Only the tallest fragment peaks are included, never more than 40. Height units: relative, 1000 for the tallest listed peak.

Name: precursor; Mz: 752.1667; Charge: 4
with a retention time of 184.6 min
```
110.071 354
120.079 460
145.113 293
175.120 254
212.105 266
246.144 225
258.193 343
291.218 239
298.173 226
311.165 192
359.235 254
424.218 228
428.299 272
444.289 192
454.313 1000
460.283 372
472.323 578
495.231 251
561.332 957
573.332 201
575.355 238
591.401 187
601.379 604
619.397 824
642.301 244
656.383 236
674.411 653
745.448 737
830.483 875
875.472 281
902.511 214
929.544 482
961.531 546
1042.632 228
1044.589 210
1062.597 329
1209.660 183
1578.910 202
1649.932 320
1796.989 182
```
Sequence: (itraq4)-LLTFPNVIITGHQAFFTSEALTTIAR
Reliability: very strong, 99%
Modifications: an iTRAQ 4-plex tag on the N-terminus
Molecular formula: C137[13C]3H221N34[15N]O38
Explained intensity: 73%
Protein match: 2-hydroxyacid dehydrogenase (DN052_12005, A0A2W1K2T7)
Protein positions: 283-308
Species: Acidithiobacillus ferrooxidans
Measured neutral mass: 3004.638 Da
Peak annotations:
b(3)-H2O+: 454.313
y(5)+: 561.332
b(6)+: 830.483
b(4)+: 619.397
y(7)+: 745.448
y(6)+: 674.411
b(4)-H2O+: 601.379
b(3)+: 472.323
y(9)+: 961.531
b(7)+: 929.544
imm. F: 120.079
y(4)+: 460.283
imm. H: 110.071
b(1)+: 258.193
y(10)+: 1062.597
b(14)+: 1649.932
y(3)+: 359.235
y(1)+: 175.120
b(8)+: 1042.632
y(10)-H2O+: 1044.589
b(13)+: 1578.910
y(11)+: 1209.660
b(15)+: 1796.989

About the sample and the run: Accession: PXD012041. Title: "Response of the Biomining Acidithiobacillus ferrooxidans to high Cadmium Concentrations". Sample: Acidithiobacillus ferrooxidans ATCC 53993. Recorded for this sample: strain: ATCC 53993; material: cells; itraq mix: control (114), adapted to 100 mM CdSO4 (115), 60 min shock in 75 mM CdSO4 (116). The protease used was trypsin. Analysis was carried out on TripleTOF 5600.